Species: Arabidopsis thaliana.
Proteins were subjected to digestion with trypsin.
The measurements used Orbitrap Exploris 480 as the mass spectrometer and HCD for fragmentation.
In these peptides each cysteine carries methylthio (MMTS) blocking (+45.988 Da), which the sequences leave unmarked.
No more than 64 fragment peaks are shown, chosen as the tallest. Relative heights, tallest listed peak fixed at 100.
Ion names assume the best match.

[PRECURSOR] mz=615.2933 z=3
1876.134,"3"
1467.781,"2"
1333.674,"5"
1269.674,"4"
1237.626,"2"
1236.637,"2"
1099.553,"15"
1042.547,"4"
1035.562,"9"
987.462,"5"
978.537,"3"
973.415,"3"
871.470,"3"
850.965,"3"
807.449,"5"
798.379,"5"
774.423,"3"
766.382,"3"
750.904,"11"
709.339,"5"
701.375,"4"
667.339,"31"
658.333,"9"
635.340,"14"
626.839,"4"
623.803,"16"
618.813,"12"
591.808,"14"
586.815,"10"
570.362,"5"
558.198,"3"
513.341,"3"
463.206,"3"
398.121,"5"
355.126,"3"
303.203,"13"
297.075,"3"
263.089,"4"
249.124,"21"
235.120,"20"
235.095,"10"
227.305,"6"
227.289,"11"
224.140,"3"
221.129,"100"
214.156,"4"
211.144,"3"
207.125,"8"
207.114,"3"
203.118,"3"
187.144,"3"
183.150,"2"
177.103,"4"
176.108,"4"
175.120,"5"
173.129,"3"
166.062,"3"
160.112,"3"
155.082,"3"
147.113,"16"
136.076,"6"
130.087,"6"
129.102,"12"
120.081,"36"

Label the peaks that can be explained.
120.081 is immonium F, 129.102 is y1-H2O, 130.087 is y1-NH3, 147.113 is y1, 155.082 is int GP, 183.150 is int IP-CO, 207.125 is int PH-CO, 211.144 is int IP, 221.129 is a2, 235.095 is int CI-CO, 235.120 is int PH, 249.124 is b2, 263.089 is int CI, 297.075 is int FC, 303.203 is y3, 398.121 is b3, 463.206 is int PHGGGG, 513.341 is y5, 570.362 is y6, 586.815 is y14-CH4SO++, 618.813 is y14++, 635.340 is y15-CH4SO++, 667.339 is y15++, 766.382 is y17-CH4SO++, 774.423 is y8, 798.379 is y17++, 871.470 is y9, 978.537 is y12-CH4SO, 1035.562 is y13-CH4SO, 1042.547 is y12, 1099.553 is y13, 1269.674 is y15-CH4SO, 1333.674 is y15

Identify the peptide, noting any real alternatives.
TFCIPHGGGGPGM[Oxidation]GPIGVK
Estimated probability: 99%
Close rivals: none

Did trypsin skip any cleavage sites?
It has none.